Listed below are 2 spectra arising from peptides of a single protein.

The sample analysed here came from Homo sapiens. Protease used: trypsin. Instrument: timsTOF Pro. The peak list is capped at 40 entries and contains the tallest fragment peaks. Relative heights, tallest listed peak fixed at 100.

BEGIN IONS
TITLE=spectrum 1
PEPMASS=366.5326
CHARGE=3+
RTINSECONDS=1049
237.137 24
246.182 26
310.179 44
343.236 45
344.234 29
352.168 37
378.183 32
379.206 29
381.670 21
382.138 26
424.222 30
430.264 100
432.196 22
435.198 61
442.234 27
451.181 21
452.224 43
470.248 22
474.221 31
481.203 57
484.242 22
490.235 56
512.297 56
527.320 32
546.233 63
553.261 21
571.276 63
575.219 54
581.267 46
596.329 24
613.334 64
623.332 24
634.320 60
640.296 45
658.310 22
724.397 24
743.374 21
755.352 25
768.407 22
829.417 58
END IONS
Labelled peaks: 246.182 (y2), 343.236 (y3), 378.183 (b7^2), 424.222 (b4-H2O), 430.264 (y4), 442.234 (b4), 474.221 (int(SKEE)), 484.242 (int(KEEP)), 527.320 (y5), 553.261 (b5-H2O), 571.276 (b5), 755.352 (b7)
Plausible peptides:
- PSKEEPSPVK: 98%

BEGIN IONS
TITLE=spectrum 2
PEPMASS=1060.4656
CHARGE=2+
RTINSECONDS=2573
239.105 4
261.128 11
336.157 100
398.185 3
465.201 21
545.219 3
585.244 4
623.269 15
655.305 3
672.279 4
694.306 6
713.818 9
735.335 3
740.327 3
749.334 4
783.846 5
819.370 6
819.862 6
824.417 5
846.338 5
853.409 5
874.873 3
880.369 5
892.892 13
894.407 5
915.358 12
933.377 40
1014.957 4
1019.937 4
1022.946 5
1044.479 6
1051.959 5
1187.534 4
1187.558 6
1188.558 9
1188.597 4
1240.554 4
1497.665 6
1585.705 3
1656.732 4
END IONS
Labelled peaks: 239.105 (y2), 336.157 (y3), 465.201 (y4), 585.244 (b5), 623.269 (y6), 672.279 (b6), 694.306 (y7), 713.818 (b14^2), 740.327 (b15-H2O^2), 749.334 (b15^2), 783.846 (b16-H2O^2), 819.370 (b17-H2O^2), 846.338 (b8), 880.369 (y9), 892.892 (b18^2), 915.358 (b9-H2O), 933.377 (b9), 1022.946 (b20^2), 1051.959 (p-NH3^2), 1187.558 (y12), 1240.554 (b12), 1497.665 (b15)
Plausible peptides:
- TATC[Propionamide]HSSSSPPIDAASAEPYG: 99%

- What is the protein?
  Microtubule-associated protein 1B (MAP1B, P46821).